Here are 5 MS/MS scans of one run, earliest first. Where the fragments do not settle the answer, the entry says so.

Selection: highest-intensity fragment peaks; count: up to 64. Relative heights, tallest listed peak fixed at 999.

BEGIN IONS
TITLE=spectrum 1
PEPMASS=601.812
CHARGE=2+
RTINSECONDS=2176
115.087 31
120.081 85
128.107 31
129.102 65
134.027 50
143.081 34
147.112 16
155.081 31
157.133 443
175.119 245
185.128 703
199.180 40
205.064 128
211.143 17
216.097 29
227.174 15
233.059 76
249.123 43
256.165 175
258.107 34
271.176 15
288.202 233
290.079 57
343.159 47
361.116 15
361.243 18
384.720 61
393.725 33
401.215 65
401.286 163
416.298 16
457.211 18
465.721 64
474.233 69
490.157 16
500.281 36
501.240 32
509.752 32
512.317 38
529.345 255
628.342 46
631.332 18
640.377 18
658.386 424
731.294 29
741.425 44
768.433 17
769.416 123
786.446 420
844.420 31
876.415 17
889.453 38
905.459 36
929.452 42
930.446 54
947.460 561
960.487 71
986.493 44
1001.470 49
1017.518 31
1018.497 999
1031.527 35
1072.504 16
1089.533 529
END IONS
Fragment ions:
- int. AA-CO, 115.087
- int. AA, 143.081
- a2, 157.133
- y1, 175.119
- b2, 185.128
- int. IL-CO, 199.180
- int. IL, 227.174
- b3, 256.165
- int. EQ, 258.107
- y2-NH3, 271.176
- y2, 288.202
- int. C(cam)Q(deam), 290.079
- int. AC(cam)Q(deam), 361.116
- y3, 401.286
- y7-NH3(2+), 465.721
- y7(2+), 474.233
- int. AC(cam)Q(deam)E, 490.157
- y8-NH3(2+), 501.240
- y8(2+), 509.752
- y4-NH3, 512.317
- y4, 529.345
- y5-H2O, 640.377
- y5, 658.386
- y6-H2O, 769.416
- y7-H2O, 929.452
- y7, 947.460
- y8-NH3, 1001.470
- y8, 1018.497
- y9-NH3, 1072.504
- y9, 1089.533
Candidate: IAAC(cam)Q(deam)EQILR (confidence 99%)
Calculated mass: 1201.6125 Da | Bond coverage: 8 of 9 | Protein: Programmed cell death protein 2-like (PDCD2L, Q9BRP1)

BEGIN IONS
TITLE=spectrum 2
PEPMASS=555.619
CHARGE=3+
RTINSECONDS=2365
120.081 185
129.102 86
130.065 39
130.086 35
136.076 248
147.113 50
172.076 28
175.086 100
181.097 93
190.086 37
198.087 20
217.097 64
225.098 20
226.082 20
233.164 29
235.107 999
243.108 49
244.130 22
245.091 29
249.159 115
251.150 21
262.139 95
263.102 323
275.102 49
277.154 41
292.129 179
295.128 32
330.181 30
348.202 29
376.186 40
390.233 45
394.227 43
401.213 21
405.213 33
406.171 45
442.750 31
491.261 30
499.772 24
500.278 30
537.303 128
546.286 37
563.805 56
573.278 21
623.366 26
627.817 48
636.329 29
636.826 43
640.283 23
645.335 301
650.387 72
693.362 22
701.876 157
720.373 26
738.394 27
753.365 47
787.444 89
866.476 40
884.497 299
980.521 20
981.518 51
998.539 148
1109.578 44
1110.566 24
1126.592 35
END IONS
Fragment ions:
- imm(F), 120.081
- y1-H2O, 129.102
- y1-NH3, 130.086
- imm(Y), 136.076
- y1, 147.113
- a2, 235.107
- int. QN, 243.108
- y2-H2O, 244.130
- b2-H2O, 245.091
- int. IY-CO, 249.159
- int. HI, 251.150
- y2, 262.139
- b2, 263.102
- int. IY, 277.154
- int. YQ, 292.129
- int. PHI, 348.202
- b3, 376.186
- y3, 390.233
- y6(2+), 394.227
- int. IYQ, 405.213
- int. YQN, 406.171
- y7(2+), 442.750
- y8-NH3(2+), 491.261
- y8(2+), 499.772
- y8(2+)+i, 500.278
- y4, 537.303
- y9(2+), 563.805
- int. PHIFK, 623.366
- y10-H2O(2+), 636.329
- y10-NH3(2+), 636.826
- y10(2+), 645.335
- y5, 650.387
- y11(2+), 701.876
- int. PHIFKD, 738.394
- y6, 787.444
- y7, 884.497
- y8-H2O, 980.521
- y8-NH3, 981.518
- y8, 998.539
- y9-NH3, 1109.578
- y9, 1126.592
Candidate: DFIYQNPHIFKDK (confidence 99%)
Calculated mass: 1663.8358 Da | Bond coverage: 11 of 12 | Protein: Protein arginine N-methyltransferase 3 (PRMT3, O60678)

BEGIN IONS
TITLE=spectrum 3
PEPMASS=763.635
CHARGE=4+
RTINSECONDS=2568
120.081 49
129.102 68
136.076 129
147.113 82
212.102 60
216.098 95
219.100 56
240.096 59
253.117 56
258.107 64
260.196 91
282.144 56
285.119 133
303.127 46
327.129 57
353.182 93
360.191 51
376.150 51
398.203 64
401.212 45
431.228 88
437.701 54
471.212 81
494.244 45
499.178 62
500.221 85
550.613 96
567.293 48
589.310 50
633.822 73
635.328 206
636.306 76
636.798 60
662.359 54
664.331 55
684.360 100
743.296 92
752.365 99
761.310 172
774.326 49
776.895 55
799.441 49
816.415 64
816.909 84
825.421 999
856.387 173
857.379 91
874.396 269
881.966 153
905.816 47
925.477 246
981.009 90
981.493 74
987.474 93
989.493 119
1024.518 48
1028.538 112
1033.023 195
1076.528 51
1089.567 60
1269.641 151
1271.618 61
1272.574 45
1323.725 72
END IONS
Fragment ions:
- y1-H2O, 129.102
- imm(Y), 136.076
- y1, 147.113
- int. PN, 212.102
- int. SQ, 216.098
- y2, 260.196
- b3-H2O, 282.144
- int. SQS-H2O, 285.119
- int. SQS, 303.127
- int. PND, 327.129
- b4-H2O, 353.182
- int. PNDGD, 499.178
- b5-H2O, 500.221
- y14(3+), 550.613
- y11(2+), 662.359
- b7-H2O, 743.296
- b7, 761.310
- y13(2+), 776.895
- y14-H2O(2+), 816.415
- y14-NH3(2+), 816.909
- y14(2+), 825.421
- b8-H2O, 856.387
- b8-NH3, 857.379
- b8, 874.396
- y15(2+), 881.966
- y16(2+), 925.477
- b9, 987.474
- y18-NH3(2+), 1024.518
- y18(2+), 1033.023
- y19(2+), 1089.567
- b12-NH3, 1272.574
- y11, 1323.725
Candidate: EGIAM(ox)DQLLSQSLPNDGDEKYEKTIIK (confidence 90%)
Calculated mass: 3050.5118 Da | Bond coverage: 10 of 26 | Protein: Programmed cell death protein 2-like (PDCD2L, Q9BRP1)

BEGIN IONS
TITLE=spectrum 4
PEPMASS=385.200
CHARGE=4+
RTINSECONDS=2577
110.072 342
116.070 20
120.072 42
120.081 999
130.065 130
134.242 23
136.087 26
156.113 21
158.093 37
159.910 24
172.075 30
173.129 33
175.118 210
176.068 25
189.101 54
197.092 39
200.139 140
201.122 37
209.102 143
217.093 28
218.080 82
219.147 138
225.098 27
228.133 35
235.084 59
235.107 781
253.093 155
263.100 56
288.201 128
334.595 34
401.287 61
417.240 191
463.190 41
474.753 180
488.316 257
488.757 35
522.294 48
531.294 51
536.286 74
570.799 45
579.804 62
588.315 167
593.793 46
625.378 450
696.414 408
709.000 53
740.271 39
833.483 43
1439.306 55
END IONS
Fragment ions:
- imm(H), 110.072
- imm(F), 120.081
- y1-NH3, 158.093
- int. SL-CO, 173.129
- y1, 175.118
- int. NL-CO, 200.139
- int. SL, 201.122
- int. HA, 209.102
- int. HS, 225.098
- int. NL, 228.133
- a2, 235.107
- int. DH, 253.093
- b2, 263.100
- y2, 288.201
- y3, 401.287
- y7(2+), 417.240
- y8(2+), 474.753
- y4, 488.316
- y9-H2O(2+), 522.294
- y9(2+), 531.294
- y10-NH3(2+), 579.804
- y10(2+), 588.315
- y5, 625.378
- y6, 696.414
Candidate: DFVNLDHAHSLLR isolated at M+1 (confidence 50%); DFVN(deam)LDHAHSLLR (confidence 40%)
The 1 Da shift has two readings: isotope or deamidation.
Protein: Programmed cell death protein 2-like (PDCD2L, Q9BRP1)

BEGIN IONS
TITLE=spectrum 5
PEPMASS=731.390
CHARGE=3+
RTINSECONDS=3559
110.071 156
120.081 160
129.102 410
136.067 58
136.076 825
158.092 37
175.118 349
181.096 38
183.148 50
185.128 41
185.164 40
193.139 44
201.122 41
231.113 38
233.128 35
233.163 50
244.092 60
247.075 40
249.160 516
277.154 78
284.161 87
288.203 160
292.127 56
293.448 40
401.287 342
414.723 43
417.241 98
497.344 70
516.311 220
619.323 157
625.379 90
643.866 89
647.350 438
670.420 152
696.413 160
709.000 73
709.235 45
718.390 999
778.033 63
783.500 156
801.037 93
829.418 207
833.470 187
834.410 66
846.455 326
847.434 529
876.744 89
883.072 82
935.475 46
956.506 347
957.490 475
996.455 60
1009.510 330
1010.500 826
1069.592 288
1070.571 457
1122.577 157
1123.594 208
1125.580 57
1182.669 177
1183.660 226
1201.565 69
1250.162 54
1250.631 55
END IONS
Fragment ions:
- imm(Y), 136.076
- y1-NH3, 158.092
- y1, 175.118
- int. DQ, 244.092
- int. MD, 247.075
- int. LY-CO, 249.160
- int. LY, 277.154
- y2, 288.203
- y3, 401.287
- b5, 497.344
- y4, 516.311
- y5, 647.350
- y6, 718.390
- y7-H2O, 829.418
- y7, 847.434
- b9, 956.506
- y8, 1010.500
- b10, 1069.592
- y9, 1123.594
- b11, 1182.669
Candidate: KVLGVDQSEILYQ(deam)AMDIIR (confidence 80%); KVLGVDQ(deam)SEILYQAMDIIR (confidence 20%)
The peaks do not settle the modification site.
Protein: Protein arginine N-methyltransferase 3 (PRMT3, O60678)

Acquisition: The analysed material came from Homo sapiens. Cleavage enzyme: trypsin. The spectra were recorded with HCD fragmentation.